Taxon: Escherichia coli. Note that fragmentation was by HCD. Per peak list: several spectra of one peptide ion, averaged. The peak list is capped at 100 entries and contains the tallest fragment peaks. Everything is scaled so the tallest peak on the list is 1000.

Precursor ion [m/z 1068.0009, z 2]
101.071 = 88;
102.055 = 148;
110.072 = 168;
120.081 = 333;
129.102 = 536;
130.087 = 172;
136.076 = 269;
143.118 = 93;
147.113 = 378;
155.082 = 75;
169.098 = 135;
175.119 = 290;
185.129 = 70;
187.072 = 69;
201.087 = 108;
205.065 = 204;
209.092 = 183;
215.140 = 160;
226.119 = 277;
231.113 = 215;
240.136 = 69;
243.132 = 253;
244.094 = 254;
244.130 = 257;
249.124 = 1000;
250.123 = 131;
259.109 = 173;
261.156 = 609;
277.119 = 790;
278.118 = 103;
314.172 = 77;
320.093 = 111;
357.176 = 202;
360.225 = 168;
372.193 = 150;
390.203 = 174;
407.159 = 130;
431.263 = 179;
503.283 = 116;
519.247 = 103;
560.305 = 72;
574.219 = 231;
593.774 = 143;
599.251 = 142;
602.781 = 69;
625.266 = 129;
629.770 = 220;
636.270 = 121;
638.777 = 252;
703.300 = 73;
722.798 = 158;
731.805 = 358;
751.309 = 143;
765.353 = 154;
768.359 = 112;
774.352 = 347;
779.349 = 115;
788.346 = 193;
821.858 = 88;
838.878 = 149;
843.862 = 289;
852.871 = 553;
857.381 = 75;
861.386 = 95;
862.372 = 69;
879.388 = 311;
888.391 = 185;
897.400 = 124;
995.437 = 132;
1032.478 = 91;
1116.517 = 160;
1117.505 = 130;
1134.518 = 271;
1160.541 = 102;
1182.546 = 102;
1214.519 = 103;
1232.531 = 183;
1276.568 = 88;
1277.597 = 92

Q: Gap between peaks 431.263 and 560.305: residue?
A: The spacing of 129.042 matches glutamate (E), whose residue mass is 129.043.

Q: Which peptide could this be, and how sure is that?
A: EFLENYLLTDEGLEAVNK and a potassium ion in place of a proton (+37.956 Da), position not fixed by the fragments
Confidence in the match: firm, 99%

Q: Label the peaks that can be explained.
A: y1 at 147.113, y2 at 261.156, y3 at 360.225, y4 at 431.263, y5 at 560.305, b2 at 277.119, b3 at 390.203, b4 at 519.247, y1-18 at 129.102, y1-17 at 130.087, y2-17 at 244.130, b2-18 at 259.109, b3-18 at 372.193, a1 at 102.055, a2 at 249.124, internal-LEA at 314.172, internal-LEN at 357.176, internal-ENY at 407.159, Imm-F at 120.081, Imm-Y at 136.076, a2 M+1 at 250.123, b2 M+1 at 278.118

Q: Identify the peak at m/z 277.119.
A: Identity of m/z 277.119: b2 - the first 2 residues (EF), charge 1+.

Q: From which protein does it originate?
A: Maltose/maltodextrin-binding periplasmic protein (malE, P0AEX9), residues 304 to 321.

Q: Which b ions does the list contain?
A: b2, b3 and b4.

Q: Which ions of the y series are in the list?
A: y1, y2, y3, y4 and y5.